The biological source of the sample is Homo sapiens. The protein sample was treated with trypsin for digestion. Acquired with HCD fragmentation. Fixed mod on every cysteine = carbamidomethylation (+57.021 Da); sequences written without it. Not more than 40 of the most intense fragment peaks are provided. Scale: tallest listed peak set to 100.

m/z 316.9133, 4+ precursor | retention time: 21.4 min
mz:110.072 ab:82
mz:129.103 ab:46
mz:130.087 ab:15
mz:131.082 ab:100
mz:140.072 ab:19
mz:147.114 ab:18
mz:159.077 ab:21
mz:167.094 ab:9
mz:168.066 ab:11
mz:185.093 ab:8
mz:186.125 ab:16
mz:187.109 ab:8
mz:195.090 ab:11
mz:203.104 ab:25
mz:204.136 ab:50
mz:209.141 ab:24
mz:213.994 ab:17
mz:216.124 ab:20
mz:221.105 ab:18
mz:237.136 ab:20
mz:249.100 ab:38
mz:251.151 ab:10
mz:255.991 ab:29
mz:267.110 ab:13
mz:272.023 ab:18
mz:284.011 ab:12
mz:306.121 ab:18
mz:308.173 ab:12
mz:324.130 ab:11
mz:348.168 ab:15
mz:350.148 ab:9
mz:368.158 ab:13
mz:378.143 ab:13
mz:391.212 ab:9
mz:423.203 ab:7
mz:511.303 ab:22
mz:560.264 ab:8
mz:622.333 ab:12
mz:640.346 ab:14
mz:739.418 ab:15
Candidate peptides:
1. SATEHVQ(+0.98)GHLGK [almost certain, 99%]
Modifications: deamidation on Q7 | Source protein: Beta-adrenergic receptor kinase 1 (GRK2, P25098) | Position in protein: 127-138 | Order not fixed by the main ion series: S1-A2, T3-H5, G8-L10
Labelled peaks: 110.072 = imm H; 129.103 = y1-H2O; 130.087 = y1-NH3; 131.082 = a2; 147.114 = y1; 159.077 = b2; 167.094 = int GH-CO; 186.125 = y2-H2O; 187.109 = y2-NH3; 195.090 = int GH; 204.136 = y2; 209.141 = int HV-CO; 237.136 = int HV; 249.100 = int EH-H2O; 251.151 = int HL; 267.110 = int EH; 308.173 = int GHL; 324.130 = int Q(+0.98)GH; 350.148 = int TEH-H2O; 368.158 = int TEH; 423.203 = int HVQ(+0.98)G; 511.303 = y5; 640.346 = y6; 739.418 = y7